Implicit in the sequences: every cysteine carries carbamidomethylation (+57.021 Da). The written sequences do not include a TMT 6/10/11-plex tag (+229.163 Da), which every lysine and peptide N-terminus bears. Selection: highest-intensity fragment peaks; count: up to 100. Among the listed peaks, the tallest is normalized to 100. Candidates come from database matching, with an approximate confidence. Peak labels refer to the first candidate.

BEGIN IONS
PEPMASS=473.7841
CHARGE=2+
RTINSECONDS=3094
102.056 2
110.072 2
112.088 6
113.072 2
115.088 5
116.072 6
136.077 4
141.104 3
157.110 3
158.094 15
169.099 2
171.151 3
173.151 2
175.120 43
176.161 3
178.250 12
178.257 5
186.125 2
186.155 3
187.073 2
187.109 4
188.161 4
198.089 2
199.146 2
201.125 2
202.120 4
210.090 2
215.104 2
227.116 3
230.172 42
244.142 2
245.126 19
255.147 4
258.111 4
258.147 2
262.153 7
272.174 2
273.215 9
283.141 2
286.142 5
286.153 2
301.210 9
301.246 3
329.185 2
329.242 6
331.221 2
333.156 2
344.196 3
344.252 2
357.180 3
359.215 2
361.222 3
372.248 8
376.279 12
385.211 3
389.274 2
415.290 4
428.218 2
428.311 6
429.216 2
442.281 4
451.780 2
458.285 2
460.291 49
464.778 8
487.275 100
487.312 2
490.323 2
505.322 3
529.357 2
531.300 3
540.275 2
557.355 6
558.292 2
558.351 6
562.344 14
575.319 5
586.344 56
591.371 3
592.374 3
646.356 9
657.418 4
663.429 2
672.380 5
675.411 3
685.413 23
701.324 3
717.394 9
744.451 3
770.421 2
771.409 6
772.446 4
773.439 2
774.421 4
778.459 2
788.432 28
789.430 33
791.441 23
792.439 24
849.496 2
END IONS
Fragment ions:
175.120  y1
262.153  y2
361.222  y3
460.291  y4
575.319  y5
646.356  y6
301.210  b1
372.248  b2
487.275  b3
586.344  b4
685.413  b5
772.446  b6
157.110  y1-18
158.094  y1-17
244.142  y2-18
245.126  y2-17
344.196  y3-17
442.281  y4-18
558.292  y5-17
273.215  a1
344.252  a2
558.351  a4
657.418  a5
744.451  a6
464.778  precursor-18^2
169.099  internal VS-18
171.151  internal VV-28
187.073  internal AD
187.109  internal VS
199.146  internal VV
215.104  internal DV
286.142  internal ADV
385.211  internal ADVV
112.088  imm R-17
230.172  intact tag
Putative peptide: AADVVSR - 99%
Modified residues: only the fixed ones; Molecular formula: C37[13C]4H72N11[15N]O13; Calculated monoisotopic mass: 945.5446 Da; Protein: Coenzyme A biosynthesis bifunctional protein CoaBC (coaBC, B8FSC0); Position in protein: 20-26; Species: Desulfitobacterium hafniense; Neutral mass: 945.554 Da

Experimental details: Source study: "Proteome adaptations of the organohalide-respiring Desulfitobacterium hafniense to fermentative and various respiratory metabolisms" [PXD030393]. Sample source (organism): Desulfitobacterium hafniense DCB-2. Conditions of this sample: strain: DCB-2; material: cells; extract: OFF-Gel peptide fraction; fraction: 02. Digestion of the proteins employed trypsin. Spectra were recorded on Orbitrap Fusion Lumos using HCD fragmentation.